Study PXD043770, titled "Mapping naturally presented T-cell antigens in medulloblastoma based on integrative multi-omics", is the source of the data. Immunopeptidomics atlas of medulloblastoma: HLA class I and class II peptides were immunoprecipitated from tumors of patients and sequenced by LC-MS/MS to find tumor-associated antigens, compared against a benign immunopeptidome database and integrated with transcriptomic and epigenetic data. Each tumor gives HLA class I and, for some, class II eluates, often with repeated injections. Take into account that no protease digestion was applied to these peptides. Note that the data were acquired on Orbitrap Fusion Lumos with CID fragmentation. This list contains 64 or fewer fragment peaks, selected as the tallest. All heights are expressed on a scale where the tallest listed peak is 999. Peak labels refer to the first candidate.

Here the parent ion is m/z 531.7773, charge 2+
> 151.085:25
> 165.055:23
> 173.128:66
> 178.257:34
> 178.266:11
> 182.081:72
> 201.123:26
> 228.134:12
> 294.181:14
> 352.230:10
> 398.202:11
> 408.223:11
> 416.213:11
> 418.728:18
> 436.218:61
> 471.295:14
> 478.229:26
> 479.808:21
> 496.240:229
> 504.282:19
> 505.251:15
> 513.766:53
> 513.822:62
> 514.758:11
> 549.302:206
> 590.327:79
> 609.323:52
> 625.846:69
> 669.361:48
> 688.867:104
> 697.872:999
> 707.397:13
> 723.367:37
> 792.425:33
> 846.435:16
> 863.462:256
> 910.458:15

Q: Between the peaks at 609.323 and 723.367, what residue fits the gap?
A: They sit 114.044 apart, and that matches asparagine (N) (residue mass 114.043).

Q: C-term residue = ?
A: Y, that is, tyrosine.

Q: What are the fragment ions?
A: {"y1 +Y": 182.081, "y4 +KDA": 496.240, "y5 +I": 609.323, "y6 +N": 723.367, "y7 2+ +L": 418.728, "y4-H2O": 478.229, "b4-H2O": 436.218, "b5-H2O": 549.302, "b7-H2O": 792.425, "b8-H2O": 863.462}

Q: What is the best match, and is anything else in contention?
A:
1) EPLNIKDAY, 99%

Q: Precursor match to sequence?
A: The theoretical m/z is 531.7769, which gives an error of +0.7 ppm.

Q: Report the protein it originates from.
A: cGMP-specific 3',5'-cyclic phosphodiesterase (PDE5A, O76074), residues 238 to 246.

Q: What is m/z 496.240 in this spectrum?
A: mz=496.240; ion=y4; description=the last 4 residues (KDAY), charge 1+

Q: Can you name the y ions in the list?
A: y1, y4, y5, y6 and y7.